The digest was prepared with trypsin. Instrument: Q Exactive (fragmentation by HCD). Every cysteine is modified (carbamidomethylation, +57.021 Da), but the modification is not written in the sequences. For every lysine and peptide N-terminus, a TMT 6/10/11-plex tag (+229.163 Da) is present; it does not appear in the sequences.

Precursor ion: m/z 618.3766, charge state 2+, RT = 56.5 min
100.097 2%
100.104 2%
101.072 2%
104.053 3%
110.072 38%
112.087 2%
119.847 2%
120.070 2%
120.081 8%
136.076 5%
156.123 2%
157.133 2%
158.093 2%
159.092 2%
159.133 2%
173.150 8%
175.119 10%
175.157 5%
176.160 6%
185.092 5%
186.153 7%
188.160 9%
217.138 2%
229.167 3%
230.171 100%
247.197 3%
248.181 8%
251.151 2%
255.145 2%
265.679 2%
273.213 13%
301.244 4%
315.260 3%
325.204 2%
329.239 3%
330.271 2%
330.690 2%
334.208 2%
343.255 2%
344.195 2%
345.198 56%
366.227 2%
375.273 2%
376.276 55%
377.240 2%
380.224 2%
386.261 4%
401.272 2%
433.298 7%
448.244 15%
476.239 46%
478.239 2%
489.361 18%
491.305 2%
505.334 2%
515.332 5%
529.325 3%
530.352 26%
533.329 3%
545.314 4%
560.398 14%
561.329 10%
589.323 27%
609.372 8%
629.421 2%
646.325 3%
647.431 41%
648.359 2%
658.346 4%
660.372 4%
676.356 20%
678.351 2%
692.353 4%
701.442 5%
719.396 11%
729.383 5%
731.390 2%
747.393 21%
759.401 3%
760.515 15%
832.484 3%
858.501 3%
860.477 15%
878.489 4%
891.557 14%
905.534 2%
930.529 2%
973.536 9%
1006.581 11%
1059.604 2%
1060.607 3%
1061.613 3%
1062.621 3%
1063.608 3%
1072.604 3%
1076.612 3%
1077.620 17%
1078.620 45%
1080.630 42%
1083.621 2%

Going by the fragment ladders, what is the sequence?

With a charge of 2+, the precursor at m/z 618.3766 amounts to 1234.739 Da as a neutral molecule.

y ions, from the C-terminus, starting at water plus a proton (19.018):
y1 376.276: +357.258 = K(+229.16)
y2 489.361: +113.085 = L/I
y3 560.398: +71.037 = A
y4 647.431: +87.033 = S
y5 760.515: +113.084 = L/I
y6 891.557: +131.042 = M
From the last y ion up to MH+: 344.19 = D with the terminal +229.16

Series: b; read from: N-terminus; start: a proton (1.007):
b1 345.198: +344.191 = D with the terminal +229.16
b2 476.239: +131.041 = M
b3 589.323: +113.084 = L/I
b4 676.356: +87.033 = S
b5 747.393: +71.037 = A
b6 860.477: +113.084 = L/I
Interval from the last b ion to the full peptide (MH+ less H2O): 357.26 = K(+229.16)

This spectrum was matched to DMISALK, which has a computed mass of 1234.736 Da. The ladders do not distinguish L from I.

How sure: very strong
Explained peaks: immonium M = 104.053, whole tag = 230.171, b1 = 345.198, y1 = 376.276, a2 = 448.244, b2 = 476.239, y2 = 489.361, y3 = 560.398, a3 = 561.329, b3 = 589.323, precursor-H2O 2+ = 609.372, y4-H2O = 629.421, y4 = 647.431, a4 = 648.359, b4-H2O = 658.346, b4 = 676.356, a5 = 719.396, b5-H2O = 729.383, b5 = 747.393, y5 = 760.515, a6 = 832.484, b6 = 860.477, y6 = 891.557